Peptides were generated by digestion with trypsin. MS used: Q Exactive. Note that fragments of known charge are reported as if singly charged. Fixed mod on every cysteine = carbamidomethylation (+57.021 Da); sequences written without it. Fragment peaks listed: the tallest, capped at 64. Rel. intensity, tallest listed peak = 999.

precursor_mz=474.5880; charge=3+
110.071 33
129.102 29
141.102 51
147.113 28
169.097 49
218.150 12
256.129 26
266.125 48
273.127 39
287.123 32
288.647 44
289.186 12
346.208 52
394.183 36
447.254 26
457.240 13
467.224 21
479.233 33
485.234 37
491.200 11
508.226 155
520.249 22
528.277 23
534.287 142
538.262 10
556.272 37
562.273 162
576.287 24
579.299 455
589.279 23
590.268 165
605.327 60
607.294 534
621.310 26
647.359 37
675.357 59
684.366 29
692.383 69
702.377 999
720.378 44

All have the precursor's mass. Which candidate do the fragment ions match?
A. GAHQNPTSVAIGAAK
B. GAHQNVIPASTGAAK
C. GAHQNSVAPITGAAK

B, which is GAHQNVIPASTGAAK. Matching the b and y ions to the spectrum gives 8 for A, 13 for B and 9 for C.

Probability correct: 0.99
Annotation:
147.113  y1 +K
218.150  y2 +A
289.186  y3 +A
346.208  y4 +G
447.254  y5 +T
534.287  y6 +S
605.327  y7 +A
702.377  y8 +P
266.125  b3 +GAH
394.183  b4 +Q
508.226  b5 +N
607.294  b6 +V
720.378  b7 +I
129.102  y1-H2O
684.366  y8-H2O
491.200  b5-NH3
589.279  b6-H2O
590.268  b6-NH3
579.299  a6
692.383  a7
141.102  int(PA-CO)
169.097  int(PA)
256.129  int(PAS)
479.233  int(HQNV)
485.234  int(PASTGA)
110.071  immonium H